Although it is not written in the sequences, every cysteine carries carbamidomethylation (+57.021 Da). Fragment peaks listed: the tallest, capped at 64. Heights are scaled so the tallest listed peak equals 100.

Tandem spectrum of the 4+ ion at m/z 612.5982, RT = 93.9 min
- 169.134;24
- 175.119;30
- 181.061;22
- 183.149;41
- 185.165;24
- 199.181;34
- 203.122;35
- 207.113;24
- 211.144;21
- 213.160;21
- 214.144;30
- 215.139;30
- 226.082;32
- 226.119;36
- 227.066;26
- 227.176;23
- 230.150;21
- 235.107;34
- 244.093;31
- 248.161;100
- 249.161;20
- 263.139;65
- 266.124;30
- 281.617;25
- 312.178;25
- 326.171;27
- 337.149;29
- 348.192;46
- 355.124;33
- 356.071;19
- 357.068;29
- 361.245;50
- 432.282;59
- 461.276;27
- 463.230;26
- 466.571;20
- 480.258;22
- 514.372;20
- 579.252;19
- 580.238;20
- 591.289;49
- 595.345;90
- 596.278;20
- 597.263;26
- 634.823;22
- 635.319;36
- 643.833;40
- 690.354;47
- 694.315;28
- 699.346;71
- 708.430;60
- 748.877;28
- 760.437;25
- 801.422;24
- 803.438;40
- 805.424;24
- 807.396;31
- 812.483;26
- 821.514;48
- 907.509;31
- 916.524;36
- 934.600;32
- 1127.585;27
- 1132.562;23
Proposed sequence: QDQNKPLPVEHQVLIIYALTK
Reliability: near certain, 99%
Modified residues: none
Cleavages seen: 10 of 20
Protein match: ATP synthase subunit alpha (atpA, P63675)
Precursor neutral mass: 2446.364 Da
Residues the ladder does not order: Q1-D2, Q3-L7, P8-H11, Q12-V13, T20-K21
Peak annotations: [(248.161, "y2"), (595.345, "y5"), (699.346, "b12-17^2"), (708.430, "y6"), (432.282, "y4"), (361.245, "y3"), (591.289, "int PVEHQ"), (821.514, "y7"), (690.354, "int PVEHQV"), (348.192, "int IYA"), (183.149, "int PL-28"), (643.833, "b11^2"), (635.319, "b11-17^2"), (199.181, "int LI-28"), (235.107, "int YA"), (355.124, "b3-17"), (226.082, "b2-18"), (934.600, "y8"), (244.093, "b2"), (807.396, "b7-17"), (266.124, "int HQ"), (215.139, "int LT"), (748.877, "b13-17^2"), (694.315, "b6-17"), (461.276, "int IIYA"), (326.171, "int PVE"), (597.263, "b5-17"), (812.483, "y14^2"), (227.066, "b2-17"), (463.230, "int PVEH"), (185.165, "int VL-28"), (805.424, "b14-17^2"), (207.113, "int YA-28"), (227.176, "int LI"), (1132.562, "b10-17"), (634.823, "b11-18^2"), (213.160, "int VL"), (230.150, "y2-18"), (211.144, "int PL"), (596.278, "b5-18")]

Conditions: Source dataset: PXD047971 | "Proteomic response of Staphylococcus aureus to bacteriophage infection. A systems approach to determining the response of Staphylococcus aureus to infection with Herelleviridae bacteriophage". Organism(s): Staphylococcus aureus. The sample: strain: SA191REV (sequence type 239); material: cells; medium: LB. The protease used was trypsin. Instrument used: Q Exactive HF.